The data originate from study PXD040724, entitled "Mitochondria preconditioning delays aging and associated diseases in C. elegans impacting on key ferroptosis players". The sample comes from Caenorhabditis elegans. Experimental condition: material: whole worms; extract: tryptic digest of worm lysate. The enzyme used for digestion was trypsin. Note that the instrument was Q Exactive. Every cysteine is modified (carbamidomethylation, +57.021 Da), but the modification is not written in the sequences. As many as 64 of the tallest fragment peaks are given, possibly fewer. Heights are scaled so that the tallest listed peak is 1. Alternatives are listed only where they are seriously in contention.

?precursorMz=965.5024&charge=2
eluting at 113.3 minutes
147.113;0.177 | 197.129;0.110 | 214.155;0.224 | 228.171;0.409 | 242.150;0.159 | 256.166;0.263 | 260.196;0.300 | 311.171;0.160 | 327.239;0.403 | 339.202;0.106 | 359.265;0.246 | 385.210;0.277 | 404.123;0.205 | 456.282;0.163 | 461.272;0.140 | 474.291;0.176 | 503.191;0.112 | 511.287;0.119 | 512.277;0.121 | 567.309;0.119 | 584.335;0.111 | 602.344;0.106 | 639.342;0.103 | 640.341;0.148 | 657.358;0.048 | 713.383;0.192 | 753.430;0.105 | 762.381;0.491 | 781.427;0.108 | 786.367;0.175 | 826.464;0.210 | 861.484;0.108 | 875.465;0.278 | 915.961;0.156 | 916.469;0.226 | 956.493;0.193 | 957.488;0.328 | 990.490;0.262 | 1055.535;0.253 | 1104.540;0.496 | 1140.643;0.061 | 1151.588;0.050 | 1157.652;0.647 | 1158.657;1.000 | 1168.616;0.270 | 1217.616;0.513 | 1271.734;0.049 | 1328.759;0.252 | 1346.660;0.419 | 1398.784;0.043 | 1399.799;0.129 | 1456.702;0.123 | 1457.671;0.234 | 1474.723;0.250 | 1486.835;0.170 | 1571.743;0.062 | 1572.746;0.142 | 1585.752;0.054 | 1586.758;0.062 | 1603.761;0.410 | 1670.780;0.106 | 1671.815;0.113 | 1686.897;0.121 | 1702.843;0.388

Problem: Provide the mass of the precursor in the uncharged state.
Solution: It is 1928.990 Da, since (m/z − 1.00728) × 2 gives that value.

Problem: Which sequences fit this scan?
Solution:
1. VKVEQELNDICQDVLK (very high)

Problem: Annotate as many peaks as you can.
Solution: y1 at 147.113 | b2 at 228.171 | y2 at 260.196 | b3 at 327.239 | y3 at 359.265 | internal CQD at 404.123 | b4 at 456.282 | y4 at 474.291 | internal NDIC at 503.191 | b5-17 at 567.309 | b5 at 584.335 | y5 at 602.344 | b6 at 713.383 | y6 at 762.381 | b13(2+) at 786.367 | b7 at 826.464 | y7 at 875.465 | y15(2+) at 915.961 | y15(2+)+i at 916.469 | p-18(2+) at 956.493 | y8 at 990.490 | b9 at 1055.535 | y9 at 1104.540 | b10-17 at 1151.588 | b10 at 1168.616 | y10 at 1217.616 | y11 at 1346.660 | b12 at 1456.702 | y12 at 1474.723 | b13 at 1571.743 | y13-18 at 1585.752 | y13-18+i at 1586.758 | y13 at 1603.761 | y14 at 1702.843
Likely also present: QISLSAGLPVTTQAVTVNK/2 at m/z 964.05, with b2 at 242.150 | y4 at 461.272 | b7 at 657.358 | y11 at 1157.652 | y14 at 1398.784